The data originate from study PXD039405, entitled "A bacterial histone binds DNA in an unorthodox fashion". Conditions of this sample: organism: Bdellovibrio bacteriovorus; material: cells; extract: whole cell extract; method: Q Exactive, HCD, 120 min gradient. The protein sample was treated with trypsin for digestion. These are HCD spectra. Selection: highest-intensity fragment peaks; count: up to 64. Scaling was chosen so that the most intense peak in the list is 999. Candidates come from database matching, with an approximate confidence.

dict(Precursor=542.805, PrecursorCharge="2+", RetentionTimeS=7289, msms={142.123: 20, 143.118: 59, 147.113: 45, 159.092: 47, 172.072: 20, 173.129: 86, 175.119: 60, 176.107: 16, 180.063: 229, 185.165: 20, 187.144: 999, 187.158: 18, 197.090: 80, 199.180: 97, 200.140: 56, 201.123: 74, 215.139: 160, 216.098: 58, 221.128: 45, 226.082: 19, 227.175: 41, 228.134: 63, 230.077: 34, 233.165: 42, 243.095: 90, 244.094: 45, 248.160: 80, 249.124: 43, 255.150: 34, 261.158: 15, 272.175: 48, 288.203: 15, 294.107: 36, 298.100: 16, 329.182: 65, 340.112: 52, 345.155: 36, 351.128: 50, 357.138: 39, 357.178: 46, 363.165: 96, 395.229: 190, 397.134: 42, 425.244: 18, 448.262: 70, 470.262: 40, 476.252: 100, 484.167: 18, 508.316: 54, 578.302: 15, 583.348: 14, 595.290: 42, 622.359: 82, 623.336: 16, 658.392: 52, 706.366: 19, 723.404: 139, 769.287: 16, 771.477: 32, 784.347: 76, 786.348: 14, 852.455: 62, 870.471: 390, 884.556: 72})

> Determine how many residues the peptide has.
Number of residues: 9.

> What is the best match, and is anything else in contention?
1) TLFTNIFTK - secure, 99%

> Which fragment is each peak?
y1 147.113, y2 248.160, y3 395.229, y4 508.316, y5 622.359, y6 723.404, y7 870.471, b2 215.139, y7-18 852.455, a2 187.144, int(NI-28) 200.140, int(TN) 216.098, int(FT-28) 221.128, int(NI) 228.134, int(LF-28) 233.165, int(FT) 249.124, int(LF) 261.158, int(TNI) 329.182, int(FTN-18) 345.155, int(FTN) 363.165, int(LFTN) 476.252

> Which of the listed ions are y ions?
y1, y2, y3, y4, y5, y6 and y7.

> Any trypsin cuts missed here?
No missed cleavages.